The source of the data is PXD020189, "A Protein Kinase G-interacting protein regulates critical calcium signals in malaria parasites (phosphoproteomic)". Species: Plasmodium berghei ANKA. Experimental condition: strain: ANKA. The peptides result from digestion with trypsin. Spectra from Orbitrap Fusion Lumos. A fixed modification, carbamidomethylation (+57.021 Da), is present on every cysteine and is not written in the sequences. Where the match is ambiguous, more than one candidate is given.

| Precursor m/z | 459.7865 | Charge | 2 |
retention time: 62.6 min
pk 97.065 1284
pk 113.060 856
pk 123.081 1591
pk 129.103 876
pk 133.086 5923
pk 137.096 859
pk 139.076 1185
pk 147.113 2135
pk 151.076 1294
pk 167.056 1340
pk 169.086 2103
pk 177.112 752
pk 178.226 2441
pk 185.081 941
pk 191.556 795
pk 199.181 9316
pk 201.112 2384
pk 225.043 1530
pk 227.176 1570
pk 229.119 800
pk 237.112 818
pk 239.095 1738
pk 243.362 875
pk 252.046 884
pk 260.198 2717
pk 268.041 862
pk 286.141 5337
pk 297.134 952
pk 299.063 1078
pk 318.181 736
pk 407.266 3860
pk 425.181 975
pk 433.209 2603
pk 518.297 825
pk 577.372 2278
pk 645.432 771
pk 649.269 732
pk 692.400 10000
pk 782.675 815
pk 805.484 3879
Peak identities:
| m/z | ion |
|---|---|
| 692.400 | y6 |
| 199.181 | a2 |
| 286.141 | internal IDG |
| 805.484 | y7 |
| 407.266 | y3 |
| 260.198 | y2 |
| 433.209 | internal DGIF |
| 577.372 | y5 |
| 147.113 | y1 |
| 227.176 | b2 |
| 129.103 | y1-H2O |
| 229.119 | internal ID |
| 318.181 | internal GIF |
Candidate: IIDGIFLK 99%
Modified residues: none
Precursor error: -0.2 ppm
Share of listed intensity explained: 56%
Backbone bonds with an ion: 6 of 7
Protein: Eukaryotic translation initiation factor 2-alpha kinase PK4 (PK4, A0A509AMC3)
Residues: 1448-1455
Measured neutral mass: 917.558 Da
Residues whose order the peaks leave open: G4-I5